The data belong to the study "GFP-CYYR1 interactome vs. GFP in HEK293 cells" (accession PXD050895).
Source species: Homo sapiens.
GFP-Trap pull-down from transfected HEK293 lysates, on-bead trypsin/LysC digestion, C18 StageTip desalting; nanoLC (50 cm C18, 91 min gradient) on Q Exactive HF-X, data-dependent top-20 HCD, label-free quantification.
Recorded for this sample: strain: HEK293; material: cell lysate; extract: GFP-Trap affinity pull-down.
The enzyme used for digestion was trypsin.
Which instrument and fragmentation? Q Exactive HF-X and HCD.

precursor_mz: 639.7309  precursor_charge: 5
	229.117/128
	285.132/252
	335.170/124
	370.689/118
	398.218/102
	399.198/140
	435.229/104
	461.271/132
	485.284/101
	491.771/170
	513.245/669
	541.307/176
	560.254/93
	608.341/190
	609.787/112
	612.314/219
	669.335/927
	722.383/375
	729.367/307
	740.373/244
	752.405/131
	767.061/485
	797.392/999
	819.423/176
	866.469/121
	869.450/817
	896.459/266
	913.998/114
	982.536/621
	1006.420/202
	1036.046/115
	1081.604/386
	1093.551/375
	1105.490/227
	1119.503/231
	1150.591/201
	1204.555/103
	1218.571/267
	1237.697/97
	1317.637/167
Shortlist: {"HFIDVGAGVIDEDYRGNVGVVLFNFGKEK": 0.99}
Modifications: none
Molecular formula: C146H220N38O43
Theoretical neutral mass: 3193.6196 Da
Explained intensity: 79%
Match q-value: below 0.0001
From protein: Deoxyuridine 5'-triphosphate nucleotidohydrolase, mitochondrial (DUT, P33316)
Taxon: Homo sapiens
Peak labels:
	229.117/128 internal-ID
	285.132/252 b2
	335.170/124 b6(2+)
	370.689/118 b7(2+)
	398.218/102 b3
	399.198/140 b8(2+)
	435.229/104 y7(2+)
	461.271/132 y4
	485.284/101 none
	491.771/170 y8(2+)
	513.245/669 b4
	541.307/176 y9(2+)
	560.254/93 none
	608.341/190 y5
	609.787/112 none
	612.314/219 b5
	669.335/927 b6
	722.383/375 y6
	729.367/307 y19(3+)
	740.373/244 b7
	752.405/131 none
	767.061/485 y20(3+)
	797.392/999 b8
	819.423/176 none
	866.469/121 none
	869.450/817 y7
	896.459/266 b9
	913.998/114 y16(2+)
	982.536/621 y8
	1006.420/202 none
	1036.046/115 none
	1081.604/386 y9
	1093.551/375 y19(2+)
	1105.490/227 none
	1119.503/231 none
	1150.591/201 none
	1204.555/103 none
	1218.571/267 none
	1237.697/97 y11
	1317.637/167 none